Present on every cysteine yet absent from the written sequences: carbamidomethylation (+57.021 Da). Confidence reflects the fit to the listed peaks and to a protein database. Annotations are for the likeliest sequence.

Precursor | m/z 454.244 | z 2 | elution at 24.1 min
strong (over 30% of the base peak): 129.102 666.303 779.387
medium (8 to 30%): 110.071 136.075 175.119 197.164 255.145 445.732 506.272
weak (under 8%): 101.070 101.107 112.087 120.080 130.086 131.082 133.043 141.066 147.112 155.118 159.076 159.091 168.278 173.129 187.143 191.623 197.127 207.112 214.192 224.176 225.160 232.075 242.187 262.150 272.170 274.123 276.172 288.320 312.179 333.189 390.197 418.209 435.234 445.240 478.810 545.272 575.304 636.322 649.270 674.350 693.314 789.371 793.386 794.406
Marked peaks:
175.12  y1
272.17  y2
435.23  y3
506.27  y4
666.30  y5
779.39  y6
390.20  y6++
242.19  b2
636.32  b5
255.15  y2-NH3
418.21  y3-NH3
649.27  y5-NH3
224.18  b2-H2O
225.16  b2-NH3
101.11  a1
214.19  a2
445.24  parent-H2O++
445.73  parent-NH3++
232.08  internal CA
274.12  internal LC
112.09  imm(R-NH3)
133.04  imm(C(cam))
136.08  imm(Y)
ID: KLCAYPR - 99%
PTMs: only the fixed ones; Intensity explained: 61%; Cleavages seen: 6 of 6; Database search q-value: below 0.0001; Protein: Testis-expressed protein 264 (TEX264, Q9Y6I9); Location: 163-169; Neutral mass: 906.473 Da

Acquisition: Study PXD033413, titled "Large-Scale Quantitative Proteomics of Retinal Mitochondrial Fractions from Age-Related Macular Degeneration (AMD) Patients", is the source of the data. The sample originates from Homo sapiens. The protein sample was treated with trypsin for digestion. Recorded on Orbitrap Fusion Lumos.